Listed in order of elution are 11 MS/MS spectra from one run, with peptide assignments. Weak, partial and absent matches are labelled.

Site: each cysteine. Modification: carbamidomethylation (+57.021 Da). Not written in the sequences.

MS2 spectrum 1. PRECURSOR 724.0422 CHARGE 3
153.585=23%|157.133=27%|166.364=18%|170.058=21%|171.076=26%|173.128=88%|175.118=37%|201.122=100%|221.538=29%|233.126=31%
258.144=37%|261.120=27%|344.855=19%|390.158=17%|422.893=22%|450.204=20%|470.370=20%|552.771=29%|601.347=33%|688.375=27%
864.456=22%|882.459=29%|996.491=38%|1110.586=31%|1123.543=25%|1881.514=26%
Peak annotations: 175.118 = y1; 601.347 = y5; 688.375 = y6; 882.459 = y8; 996.491 = y9; 201.122 = b2; 864.456 = y8-H2O; 173.128 = a2; 233.126 = PY-CO internal; 261.120 = PY internal
First choice: TVLPYEQDIINGHSPVMVR isolated at M+2
Match confidence: good, 90%
Theoretical neutral mass: 2167.1096 Da; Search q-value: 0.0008; Organism: Nitrospira moscoviensis

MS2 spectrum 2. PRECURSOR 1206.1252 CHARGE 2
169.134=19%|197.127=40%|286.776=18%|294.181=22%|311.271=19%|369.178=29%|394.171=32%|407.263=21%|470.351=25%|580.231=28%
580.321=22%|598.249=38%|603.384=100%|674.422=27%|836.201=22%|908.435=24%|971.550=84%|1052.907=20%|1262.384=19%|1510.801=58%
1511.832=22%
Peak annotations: 294.181 = y2; 407.263 = y3; 603.384 = y5; 674.422 = y6; 971.550 = y9; 1510.801 = y14; 598.249 = b7-NH3; 169.134 = PV-CO internal; 197.127 = PV internal; 369.178 = PEAA internal
First choice: QAAGTEGLATPVVEDPEAAPVIFK isolated at M+1
Match confidence: good, 90%
Theoretical neutral mass: 2409.2428 Da; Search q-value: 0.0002; Organism: Nitrospira moscoviensis

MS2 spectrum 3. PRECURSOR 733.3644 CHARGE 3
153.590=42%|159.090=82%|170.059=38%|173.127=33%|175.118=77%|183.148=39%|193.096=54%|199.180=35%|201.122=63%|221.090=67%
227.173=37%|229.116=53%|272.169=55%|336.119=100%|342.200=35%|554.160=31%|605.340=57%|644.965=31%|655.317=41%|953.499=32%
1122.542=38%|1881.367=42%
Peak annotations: 175.118 = y1; 272.169 = y2; 605.340 = y5; 1122.542 = y10; 221.090 = b2; 336.119 = b3; 193.096 = a2; 199.180 = LL-CO internal; 201.122 = DL-CO internal; 227.173 = LL internal; 229.116 = DL internal; 342.200 = DLL internal; 159.090 = Imm-W
First choice: GYDLLIDVWGADHHGYIPR isolated at M+1
Match confidence: good, 90%
Theoretical neutral mass: 2196.0752 Da; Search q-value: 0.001; Organism: Nitrospira moscoviensis

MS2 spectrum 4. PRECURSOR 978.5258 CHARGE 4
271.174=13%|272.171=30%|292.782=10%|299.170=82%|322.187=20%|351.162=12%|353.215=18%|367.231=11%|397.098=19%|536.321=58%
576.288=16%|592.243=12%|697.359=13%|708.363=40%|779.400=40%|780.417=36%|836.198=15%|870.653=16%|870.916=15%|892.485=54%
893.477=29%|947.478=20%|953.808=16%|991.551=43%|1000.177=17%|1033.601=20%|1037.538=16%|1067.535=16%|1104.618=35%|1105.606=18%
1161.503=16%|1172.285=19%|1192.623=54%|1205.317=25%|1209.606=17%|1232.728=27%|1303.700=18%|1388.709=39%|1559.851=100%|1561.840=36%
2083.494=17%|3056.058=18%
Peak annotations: 322.187 = y2; 536.321 = y4; 708.363 = y6; 779.400 = y7; 892.485 = y8; 991.551 = y9; 1104.618 = y10; 1232.728 = y11; 1559.851 = y14; 780.417 = y14²⁺; 1192.623 = y22²⁺; 1388.709 = y26²⁺; 299.170 = b3; 271.174 = a3; 1303.700 = parent³⁺
First choice: IGQVSLIALHTPGHTPGSVSFHLPDDKLVLAGDTLFR isolated at M+2
Match confidence: good, 85%
Runners-up: something else (speculative, 15%)
Theoretical neutral mass: 3908.0949 Da; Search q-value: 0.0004; Organism: Nitrospira moscoviensis

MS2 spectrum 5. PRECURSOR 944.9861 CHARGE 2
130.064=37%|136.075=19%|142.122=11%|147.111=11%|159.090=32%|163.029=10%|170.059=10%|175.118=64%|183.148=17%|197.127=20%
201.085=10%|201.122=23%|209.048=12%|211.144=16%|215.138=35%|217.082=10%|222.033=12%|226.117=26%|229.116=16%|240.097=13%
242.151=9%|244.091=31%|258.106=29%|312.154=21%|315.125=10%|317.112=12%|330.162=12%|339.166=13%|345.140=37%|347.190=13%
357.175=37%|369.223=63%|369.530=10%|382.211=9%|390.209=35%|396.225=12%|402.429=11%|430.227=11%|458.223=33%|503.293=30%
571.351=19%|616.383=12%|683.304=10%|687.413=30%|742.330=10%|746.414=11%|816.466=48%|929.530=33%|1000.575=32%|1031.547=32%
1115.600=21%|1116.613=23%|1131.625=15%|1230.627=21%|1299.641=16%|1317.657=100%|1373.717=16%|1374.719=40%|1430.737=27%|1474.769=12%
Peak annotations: 175.118 = y1; 390.209 = y3; 503.293 = y4; 616.383 = y5; 687.413 = y6; 816.466 = y7; 929.530 = y8; 1000.575 = y9; 1115.600 = y10; 1230.627 = y11; 1317.657 = y12; 1430.737 = y13; 215.138 = b2; 330.162 = b3; 458.223 = b4; 1299.641 = y12-H2O; 197.127 = b2-H2O; 312.154 = b3-H2O; 430.227 = a4; 201.085 = EA internal; 201.122 = LS internal; 217.082 = TD internal; 242.151 = QL internal; 244.091 = DQ internal; 345.140 = TDQ internal; 357.175 = DQL internal; 1116.613 = y10 M+1
First choice: ITDQLSDDAIEALLSQR isolated at M+1
Match confidence: firm, 99%
Theoretical neutral mass: 1886.9585 Da; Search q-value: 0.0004; Organism: Nitrospira moscoviensis

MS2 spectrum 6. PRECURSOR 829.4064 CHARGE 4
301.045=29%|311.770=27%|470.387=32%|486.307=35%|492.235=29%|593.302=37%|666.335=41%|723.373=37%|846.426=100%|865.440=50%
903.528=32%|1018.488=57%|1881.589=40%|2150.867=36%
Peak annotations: 492.235 = y4; 846.426 = y8; 1018.488 = y10; 666.335 = b11²⁺; 865.440 = b15²⁺
First choice: HFQDLGHHVIFLIGDFTGM[Oxidation]IGDPTGVSETR isolated at M+2
Match confidence: tentative, 60%
Runners-up: something else (tentative, 40%)

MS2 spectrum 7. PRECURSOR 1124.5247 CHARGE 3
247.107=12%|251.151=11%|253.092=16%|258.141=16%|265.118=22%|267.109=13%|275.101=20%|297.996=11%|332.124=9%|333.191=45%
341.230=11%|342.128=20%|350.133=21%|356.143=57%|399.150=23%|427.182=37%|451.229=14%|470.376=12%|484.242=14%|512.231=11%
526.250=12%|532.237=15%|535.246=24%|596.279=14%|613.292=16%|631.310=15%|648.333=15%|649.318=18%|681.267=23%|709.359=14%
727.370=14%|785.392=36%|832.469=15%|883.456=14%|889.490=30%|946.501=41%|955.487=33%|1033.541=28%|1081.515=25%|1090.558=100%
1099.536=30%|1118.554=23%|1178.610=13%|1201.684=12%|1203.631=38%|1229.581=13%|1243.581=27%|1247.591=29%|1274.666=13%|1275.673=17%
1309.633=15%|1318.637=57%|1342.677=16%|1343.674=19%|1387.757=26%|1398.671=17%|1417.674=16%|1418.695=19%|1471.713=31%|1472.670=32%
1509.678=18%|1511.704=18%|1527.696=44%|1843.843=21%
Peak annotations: 333.191 = y2; 535.246 = y4; 648.333 = y5; 785.392 = y6; 955.487 = y8; 1118.554 = y9; 1247.591 = y10; 1318.637 = y11; 709.359 = y12²⁺; 350.133 = b3; 649.318 = b6; 1099.536 = b10; 1398.671 = b13; 1527.696 = b14; 1418.695 = b26²⁺; 1229.581 = y10-H2O; 1471.713 = y13-NH3; 275.101 = b2-H2O; 332.124 = b3-H2O; 532.237 = b5-H2O; 631.310 = b6-H2O; 1081.515 = b10-H2O; 1309.633 = b12-H2O; 1509.678 = b14-H2O; 265.118 = a2; 251.151 = IH internal; 253.092 = HD internal; 356.143 = EPE internal; 427.182 = AEPE internal; 451.229 = VVHD internal; 526.250 = PEEAV internal
First choice: EYGVTVVVHDPMAEPEEAVAEYGIHLSDWK isolated at M+1
Match confidence: good, 90%
Theoretical neutral mass: 3369.5864 Da; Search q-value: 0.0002; Organism: Nitrospira moscoviensis

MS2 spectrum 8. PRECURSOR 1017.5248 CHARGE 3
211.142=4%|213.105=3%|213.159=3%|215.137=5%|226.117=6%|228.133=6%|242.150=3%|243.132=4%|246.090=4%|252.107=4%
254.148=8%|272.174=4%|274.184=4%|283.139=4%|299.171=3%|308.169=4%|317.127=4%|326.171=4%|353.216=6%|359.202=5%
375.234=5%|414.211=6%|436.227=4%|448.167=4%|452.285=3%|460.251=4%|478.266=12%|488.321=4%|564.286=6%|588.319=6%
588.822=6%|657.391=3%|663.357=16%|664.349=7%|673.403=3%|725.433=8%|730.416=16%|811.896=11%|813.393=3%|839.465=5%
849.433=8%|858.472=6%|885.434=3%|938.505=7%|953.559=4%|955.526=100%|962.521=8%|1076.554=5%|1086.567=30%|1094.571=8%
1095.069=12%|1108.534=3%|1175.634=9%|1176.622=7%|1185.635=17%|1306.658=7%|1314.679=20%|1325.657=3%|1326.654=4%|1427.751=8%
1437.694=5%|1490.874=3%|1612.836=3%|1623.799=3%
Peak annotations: 274.184 = y2; 375.234 = y3; 488.321 = y4; 673.403 = y6; 730.416 = y7; 858.472 = y8; 955.526 = y9; 478.266 = y9²⁺; 1086.567 = y10; 1185.635 = y11; 1314.679 = y12; 1427.751 = y13; 1612.836 = y15; 308.169 = b3; 436.227 = b4; 564.286 = b5; 663.357 = b6; 849.433 = b7; 962.521 = b8; 1076.554 = b9; 1175.634 = b10; 588.319 = b10²⁺; 1306.658 = b11; 1437.694 = b12; 811.896 = b14²⁺; 938.505 = y9-NH3; 215.137 = LT internal; 226.117 = PQ internal; 228.133 = QV internal; 242.150 = LQ internal; 243.132 = IE internal; 246.090 = MN internal; 283.139 = PQG internal; 299.171 = NAI internal; 317.127 = MNA internal; 414.211 = QVW internal; 448.167 = MMNA internal; 588.822 = b10²⁺ M+1
First choice: GHLQQVWLNVMMNAIEVMPQGGQLTVR isolated at M+1
Match confidence: firm, 99%
Theoretical neutral mass: 3048.5460 Da; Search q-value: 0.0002; Organism: Nitrospira moscoviensis

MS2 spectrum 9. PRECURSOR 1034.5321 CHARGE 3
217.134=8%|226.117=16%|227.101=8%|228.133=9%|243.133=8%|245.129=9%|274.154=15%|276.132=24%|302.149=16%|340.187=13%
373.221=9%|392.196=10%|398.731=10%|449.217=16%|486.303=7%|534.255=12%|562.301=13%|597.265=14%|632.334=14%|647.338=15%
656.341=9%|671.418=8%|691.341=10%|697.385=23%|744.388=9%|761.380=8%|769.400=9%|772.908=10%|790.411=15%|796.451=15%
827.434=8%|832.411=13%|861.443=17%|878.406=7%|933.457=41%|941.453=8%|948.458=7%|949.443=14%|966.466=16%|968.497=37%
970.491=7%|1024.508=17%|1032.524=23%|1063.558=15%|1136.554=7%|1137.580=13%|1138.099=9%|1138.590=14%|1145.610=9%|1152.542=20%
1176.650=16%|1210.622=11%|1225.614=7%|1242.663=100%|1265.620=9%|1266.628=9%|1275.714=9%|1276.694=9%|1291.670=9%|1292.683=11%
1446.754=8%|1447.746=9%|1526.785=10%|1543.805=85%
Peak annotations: 632.334 = y5; 761.380 = y6; 832.411 = y7; 933.457 = y8; 1032.524 = y9; 1145.610 = y10; 1242.663 = y11; 1446.754 = y13; 1543.805 = y14; 226.117 = b2; 966.466 = b9; 1526.785 = y14-NH3; 827.434 = y15-H2O²⁺; 1266.628 = y22-NH3²⁺; 534.255 = b5-NH3; 647.338 = b6-NH3; 948.458 = b9-H2O; 949.443 = b9-NH3; 217.134 = LM-CO internal; 227.101 = PE internal; 243.133 = EL internal; 245.129 = LM internal; 276.132 = FQ internal; 302.149 = PGF internal; 340.187 = PEL internal; 1447.746 = y13 M+1
First choice: QPVPELMNGW[Oxidation]IFQPGFPLVTAELQSER isolated at M+2
Match confidence: fair, 75%
Runners-up: QPVPELMNGWIFQP[Oxidation]GFPLVTAELQSER isolated at M+2 (speculative, 15%)
Same sequence; the site is what is uncertain.
Organism: Nitrospira moscoviensis

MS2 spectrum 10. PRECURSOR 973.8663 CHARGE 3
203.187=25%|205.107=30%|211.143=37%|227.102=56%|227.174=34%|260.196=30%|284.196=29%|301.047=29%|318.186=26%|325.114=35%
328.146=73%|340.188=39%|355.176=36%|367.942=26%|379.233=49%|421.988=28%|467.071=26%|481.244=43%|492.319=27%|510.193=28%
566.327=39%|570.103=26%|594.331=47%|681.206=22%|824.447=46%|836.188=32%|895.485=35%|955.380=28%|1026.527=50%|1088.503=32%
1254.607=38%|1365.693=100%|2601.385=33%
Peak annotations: 260.196 = y2; 824.447 = y8; 895.485 = y9; 1026.527 = y10; 1365.693 = y13; 227.174 = b2; 594.331 = b5; 566.327 = a5; 340.188 = PEL internal; 355.176 = PAW internal; 379.233 = PAIP internal; 481.244 = LFYG internal; 492.319 = PAIPL internal
First choice: ILFYGIPAIPLPAWPELMAGTYSGVIK isolated at M+2
Match confidence: good, 90%
Theoretical neutral mass: 2916.5863 Da; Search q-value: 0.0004; Organism: Nitrospira moscoviensis

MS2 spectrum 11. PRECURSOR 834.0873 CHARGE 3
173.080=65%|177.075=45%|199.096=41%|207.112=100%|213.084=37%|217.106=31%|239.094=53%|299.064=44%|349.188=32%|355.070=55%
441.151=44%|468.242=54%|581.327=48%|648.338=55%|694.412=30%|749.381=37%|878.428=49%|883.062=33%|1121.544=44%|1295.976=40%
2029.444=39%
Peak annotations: 349.188 = y3; 648.338 = y6; 749.381 = y7; 878.428 = y8; 1121.544 = y11; 207.112 = a2; 468.242 = PDVGV internal; 581.327 = PDVGVI internal
First choice: AYPDVGVILMTAFGSVETAVEAMK isolated at M+1
Match confidence: tentative, 60%
Runners-up: something else (tentative, 40%)

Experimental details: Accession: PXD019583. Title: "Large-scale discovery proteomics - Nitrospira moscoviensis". Source organism: Nitrospira moscoviensis. Sample conditions: run type: fraction series; strain: M-1; genome: NZ_CP011801.1; material: cells; medium: NOB mineral salts medium with nitrite; setting: membrane bioreactor, steady state; extract: soluble protein fraction, high pH reversed-phase fractionated; fraction: high pH fraction 8. Proteolysis: trypsin. Mass spectrometer used: Q Exactive.